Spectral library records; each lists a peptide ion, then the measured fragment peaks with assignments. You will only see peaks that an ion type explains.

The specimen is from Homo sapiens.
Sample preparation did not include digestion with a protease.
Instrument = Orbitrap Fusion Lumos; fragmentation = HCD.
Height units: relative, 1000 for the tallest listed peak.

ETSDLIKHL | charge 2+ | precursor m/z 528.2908
m_z:110.07 intensity:205 ann:immonium H
m_z:132.10 intensity:90 ann:y(1)
m_z:201.12 intensity:172 ann:internal DL-CO
m_z:203.10 intensity:193 ann:a(2)
m_z:213.09 intensity:190 ann:b(2)-H2O
m_z:229.12 intensity:82 ann:internal DL
m_z:231.10 intensity:130 ann:b(2)
m_z:269.16 intensity:514 ann:y(2)
m_z:312.22 intensity:68 ann:y(5)^2
m_z:316.15 intensity:92 ann:internal SDL
m_z:369.73 intensity:72 ann:y(6)^2
m_z:397.26 intensity:243 ann:y(3)
m_z:413.25 intensity:169 ann:y(7)^2
m_z:415.15 intensity:269 ann:b(4)-H2O
m_z:453.74 intensity:79 ann:b(8)-H2O^2
m_z:462.74 intensity:194 ann:b(8)^2
m_z:463.77 intensity:148 ann:y(8)^2
m_z:510.34 intensity:242 ann:y(4)
m_z:519.29 intensity:1000 ann:parent-H2O^2
m_z:623.42 intensity:176 ann:y(5)
m_z:738.45 intensity:111 ann:y(6)
m_z:825.48 intensity:391 ann:y(7)
m_z:906.47 intensity:89 ann:b(8)-H2O
m_z:926.53 intensity:64 ann:y(8)
Posterior probability: 99%

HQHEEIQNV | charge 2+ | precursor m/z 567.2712
m_z:110.07 intensity:192 ann:immonium H
m_z:118.09 intensity:70 ann:y(1)
m_z:215.10 intensity:287 ann:y(2)-NH3
m_z:232.13 intensity:372 ann:y(2)
m_z:242.15 intensity:85 ann:internal IQ
m_z:243.11 intensity:104 ann:internal QN
m_z:266.12 intensity:144 ann:b(2)
m_z:331.14 intensity:542 ann:b(5)^2
m_z:342.18 intensity:183 ann:y(3)-H2O
m_z:343.16 intensity:80 ann:y(3)-NH3
m_z:360.19 intensity:88 ann:y(3)
m_z:385.17 intensity:148 ann:b(3)-H2O
m_z:387.68 intensity:508 ann:b(6)^2
m_z:396.15 intensity:78 ann:internal HEE
m_z:403.18 intensity:106 ann:b(3)
m_z:442.71 intensity:70 ann:b(7)-H2O^2
m_z:443.20 intensity:76 ann:b(7)-NH3^2
m_z:451.71 intensity:804 ann:b(7)^2
m_z:500.22 intensity:246 ann:b(8)-NH3^2
m_z:508.73 intensity:252 ann:b(8)^2
m_z:532.23 intensity:164 ann:b(4)
m_z:661.27 intensity:692 ann:b(5)
m_z:746.36 intensity:219 ann:a(6)
m_z:756.34 intensity:91 ann:b(6)-H2O
m_z:774.35 intensity:1000 ann:b(6)
m_z:902.41 intensity:603 ann:b(7)
m_z:1016.45 intensity:70 ann:b(8)
Posterior probability: 99%

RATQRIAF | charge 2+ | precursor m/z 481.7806
m_z:120.08 intensity:139 ann:immonium F
m_z:166.09 intensity:169 ann:y(1)
m_z:185.13 intensity:40 ann:internal IA
m_z:228.15 intensity:36 ann:b(2)
m_z:237.12 intensity:136 ann:y(2)
m_z:298.67 intensity:101 ann:b(5)-NH3^2
m_z:307.18 intensity:258 ann:b(5)^2
m_z:329.19 intensity:43 ann:b(3)
m_z:355.21 intensity:48 ann:b(6)-NH3^2
m_z:363.72 intensity:67 ann:b(6)^2
m_z:390.73 intensity:57 ann:b(7)-NH3^2
m_z:399.24 intensity:170 ann:b(7)^2
m_z:457.25 intensity:65 ann:b(4)
m_z:472.78 intensity:71 ann:parent-H2O^2
m_z:473.27 intensity:1000 ann:parent-NH3^2
m_z:596.33 intensity:336 ann:b(5)-NH3
m_z:634.37 intensity:38 ann:y(5)
m_z:709.41 intensity:198 ann:b(6)-NH3
m_z:735.42 intensity:150 ann:y(6)
m_z:780.45 intensity:136 ann:b(7)-NH3
m_z:806.45 intensity:251 ann:y(7)
Posterior probability: 99%

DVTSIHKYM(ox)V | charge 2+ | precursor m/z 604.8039
m_z:110.07 intensity:70 ann:immonium H
m_z:136.08 intensity:62 ann:immonium Y
m_z:187.11 intensity:1000 ann:a(2)
m_z:201.12 intensity:114 ann:y(2)-CH4SO
m_z:215.10 intensity:446 ann:b(2)
m_z:265.12 intensity:99 ann:y(2)
m_z:266.16 intensity:131 ann:internal HK
m_z:298.14 intensity:95 ann:b(3)-H2O
m_z:316.15 intensity:141 ann:b(3)
m_z:347.17 intensity:65 ann:y(5)^2
m_z:385.17 intensity:240 ann:b(4)-H2O
m_z:403.18 intensity:43 ann:b(4)
m_z:403.72 intensity:72 ann:y(6)^2
m_z:415.23 intensity:56 ann:y(7)-CH4SO^2
m_z:428.19 intensity:64 ann:y(3)
m_z:447.23 intensity:115 ann:y(7)^2
m_z:465.76 intensity:168 ann:y(8)-CH4SO^2
m_z:488.75 intensity:68 ann:y(8)-H2O^2
m_z:492.28 intensity:55 ann:y(4)-CH4SO
m_z:497.76 intensity:430 ann:y(8)^2
m_z:546.26 intensity:62 ann:b(9)^2
m_z:547.29 intensity:56 ann:y(9)^2
m_z:556.28 intensity:190 ann:y(4)
m_z:572.80 intensity:226 ann:parent-CH4SO^2
m_z:595.80 intensity:55 ann:parent-H2O^2
m_z:629.34 intensity:232 ann:y(5)-CH4SO
m_z:653.33 intensity:50 ann:b(6)
m_z:693.34 intensity:590 ann:y(5)
m_z:781.42 intensity:86 ann:b(7)
m_z:806.43 intensity:161 ann:y(6)
m_z:893.46 intensity:302 ann:y(7)
m_z:926.47 intensity:43 ann:b(8)-H2O
m_z:930.51 intensity:122 ann:y(8)-CH4SO
m_z:944.48 intensity:77 ann:b(8)
m_z:976.49 intensity:51 ann:y(8)-H2O
m_z:994.50 intensity:375 ann:y(8)
Posterior probability: 99%

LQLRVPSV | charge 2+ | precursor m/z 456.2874
m_z:118.09 intensity:109 ann:y(1)
m_z:185.09 intensity:48 ann:internal PS
m_z:197.13 intensity:33 ann:internal VP
m_z:214.15 intensity:26 ann:a(2)
m_z:225.12 intensity:106 ann:b(2)-NH3
m_z:242.15 intensity:203 ann:b(2)
m_z:302.17 intensity:156 ann:y(3)
m_z:369.26 intensity:29 ann:internal LRV
m_z:390.74 intensity:119 ann:y(7)-H2O^2
m_z:398.25 intensity:27 ann:internal QLR
m_z:497.32 intensity:43 ann:internal QLRV
m_z:511.33 intensity:137 ann:b(4)
m_z:557.34 intensity:119 ann:y(5)
m_z:582.41 intensity:108 ann:a(5)
m_z:610.40 intensity:190 ann:b(5)
m_z:652.41 intensity:40 ann:y(6)-H2O
m_z:670.42 intensity:1000 ann:y(6)
m_z:776.48 intensity:64 ann:b(7)-H2O
m_z:781.46 intensity:217 ann:y(7)-NH3
m_z:794.49 intensity:94 ann:b(7)
m_z:798.48 intensity:314 ann:y(7)
Posterior probability: 99%